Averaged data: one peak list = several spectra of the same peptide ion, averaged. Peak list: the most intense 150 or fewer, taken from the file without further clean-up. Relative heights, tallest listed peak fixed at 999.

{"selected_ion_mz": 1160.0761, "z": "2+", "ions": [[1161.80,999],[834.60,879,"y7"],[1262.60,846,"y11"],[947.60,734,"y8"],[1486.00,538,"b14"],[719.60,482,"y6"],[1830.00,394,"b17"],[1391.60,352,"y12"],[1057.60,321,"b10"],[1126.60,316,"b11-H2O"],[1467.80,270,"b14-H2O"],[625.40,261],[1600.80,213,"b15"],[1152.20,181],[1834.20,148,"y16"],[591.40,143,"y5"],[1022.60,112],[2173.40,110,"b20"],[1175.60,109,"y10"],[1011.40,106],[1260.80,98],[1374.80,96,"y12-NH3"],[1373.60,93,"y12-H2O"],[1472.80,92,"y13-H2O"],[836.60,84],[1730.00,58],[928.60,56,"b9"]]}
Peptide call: GEVSLTELVESDLLDQTDLDK (99%)
PTMs: none
Calculated mass: 2318.1377 Da
Order taken from the database: G1-L5, T6-V9, D12-L13, D18-D20

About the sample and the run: The biological material was derived from Danio rerio. The data were collected using CID fragmentation. The fragment scans are low resolution (about ±0.5 m/z).